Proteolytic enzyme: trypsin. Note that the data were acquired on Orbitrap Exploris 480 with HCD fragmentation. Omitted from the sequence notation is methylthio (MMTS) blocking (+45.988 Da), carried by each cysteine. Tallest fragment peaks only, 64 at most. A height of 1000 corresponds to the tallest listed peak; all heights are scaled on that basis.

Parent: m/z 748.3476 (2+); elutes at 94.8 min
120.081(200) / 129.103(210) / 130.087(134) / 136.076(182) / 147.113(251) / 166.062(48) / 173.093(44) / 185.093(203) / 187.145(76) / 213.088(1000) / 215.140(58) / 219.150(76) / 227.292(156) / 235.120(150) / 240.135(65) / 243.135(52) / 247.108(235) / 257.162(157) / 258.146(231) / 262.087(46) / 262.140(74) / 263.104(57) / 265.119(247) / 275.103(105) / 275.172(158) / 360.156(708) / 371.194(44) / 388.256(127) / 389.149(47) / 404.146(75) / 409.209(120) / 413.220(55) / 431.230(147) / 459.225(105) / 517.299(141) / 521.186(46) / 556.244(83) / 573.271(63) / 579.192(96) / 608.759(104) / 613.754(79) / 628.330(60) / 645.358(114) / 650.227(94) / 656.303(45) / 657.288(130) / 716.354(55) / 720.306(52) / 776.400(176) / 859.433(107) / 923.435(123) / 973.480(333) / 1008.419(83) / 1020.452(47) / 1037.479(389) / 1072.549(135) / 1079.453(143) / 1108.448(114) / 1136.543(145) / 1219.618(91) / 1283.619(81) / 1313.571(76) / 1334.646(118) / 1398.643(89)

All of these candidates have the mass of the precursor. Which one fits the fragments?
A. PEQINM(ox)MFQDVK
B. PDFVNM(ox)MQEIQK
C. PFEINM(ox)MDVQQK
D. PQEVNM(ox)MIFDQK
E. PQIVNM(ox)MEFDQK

Candidate B, PDFVNM(ox)MQEIQK. Ion matches (b and y): 2 for A, 17 for B, 3 for C, 3 for D and 3 for E.

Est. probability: 98%
Peaks accounted for:
- 213.09: b2
- 360.16: b3
- 1037.48: y8
- 973.48: y8-CH4SO
- 147.11: y1
- 258.15: y2-NH3
- 129.10: y1-H2O
- 185.09: a2
- 120.08: F immonium
- 776.40: y6
- 275.17: y2
- 257.16: y2-H2O
- 431.23: a4
- 1136.54: y9
- 517.30: y4
- 1072.55: y9-CH4SO
- 130.09: y1-NH3
- 388.26: y3
- 923.44: y7
- 1334.65: y11-CH4SO
- 1108.45: b9
- 645.36: y5
- 859.43: y7-CH4SO
- 459.23: b4
- 1219.62: y10-CH4SO
- 1398.64: y11
- 556.24: b5-NH3
- 1283.62: y10
- 573.27: b5
- 628.33: y5-NH3
- 215.14: int EI-CO
- 263.10: int DF
- 716.35: precursor-CH4SO++
- 243.14: int EI
- 720.31: b6
- 1020.45: y8-NH3
- 389.15: int MQE
- 521.19: int NM(ox)MQ
- 262.09: int NM(ox)
- 656.30: b6-CH4SO
- 371.19: int QEI